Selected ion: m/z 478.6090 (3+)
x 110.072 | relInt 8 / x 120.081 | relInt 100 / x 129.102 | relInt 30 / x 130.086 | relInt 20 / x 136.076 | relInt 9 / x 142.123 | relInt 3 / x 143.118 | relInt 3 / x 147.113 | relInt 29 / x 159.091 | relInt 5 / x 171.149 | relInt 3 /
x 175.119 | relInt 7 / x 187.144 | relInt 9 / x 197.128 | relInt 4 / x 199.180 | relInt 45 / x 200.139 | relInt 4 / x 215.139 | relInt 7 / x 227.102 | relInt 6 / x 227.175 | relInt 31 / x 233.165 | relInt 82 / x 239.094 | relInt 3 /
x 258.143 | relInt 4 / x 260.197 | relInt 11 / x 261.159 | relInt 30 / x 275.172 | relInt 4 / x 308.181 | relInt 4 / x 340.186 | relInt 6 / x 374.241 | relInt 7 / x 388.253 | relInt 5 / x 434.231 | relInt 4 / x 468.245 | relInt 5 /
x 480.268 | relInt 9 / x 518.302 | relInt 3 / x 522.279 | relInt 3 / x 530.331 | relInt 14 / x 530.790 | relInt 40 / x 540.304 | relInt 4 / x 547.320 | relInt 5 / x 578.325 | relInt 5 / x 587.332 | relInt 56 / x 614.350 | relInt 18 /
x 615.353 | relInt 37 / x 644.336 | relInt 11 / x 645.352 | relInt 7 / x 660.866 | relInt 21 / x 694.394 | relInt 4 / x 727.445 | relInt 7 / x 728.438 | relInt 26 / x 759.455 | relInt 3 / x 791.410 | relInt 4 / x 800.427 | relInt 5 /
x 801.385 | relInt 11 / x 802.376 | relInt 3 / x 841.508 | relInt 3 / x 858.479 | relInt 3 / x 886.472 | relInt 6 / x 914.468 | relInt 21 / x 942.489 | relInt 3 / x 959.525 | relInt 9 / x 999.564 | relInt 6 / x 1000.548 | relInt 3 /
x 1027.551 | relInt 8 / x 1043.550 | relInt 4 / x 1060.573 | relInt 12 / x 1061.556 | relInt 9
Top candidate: LFITTGRN(+0.98)GVNLK
P(correct): 98%
Intensity explained: 64% | Bonds covered: 10 of 12 | Residues whose order the peaks leave open: G6-R7, G9-V10
Marked peaks:
* 120.081 = imm(F)
* 129.102 = y1-H2O
* 130.086 = y1-NH3
* 147.113 = y1
* 187.144 = internal-IT-CO
* 197.128 = internal-IT-H2O
* 215.139 = internal-IT
* 233.165 = a2
* 260.197 = y2
* 261.159 = b2
* 374.241 = b3
* 480.268 = y9^2
* 522.279 = b10-NH3^2
* 530.331 = y5
* 530.790 = b10^2
* 578.325 = y11-H2O^2
* 587.332 = y11^2
* 615.353 = b6-H2O
* 645.352 = y6
* 660.866 = y12^2
* 858.479 = y8
* 886.472 = b8-H2O
* 959.525 = y9
* 1043.550 = b10-NH3
* 1060.573 = b10

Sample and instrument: Sample from Homo sapiens. Sample conditions: material: ejaculated spermatozoa. Digestion was done with trypsin. Fragmentation method: HCD.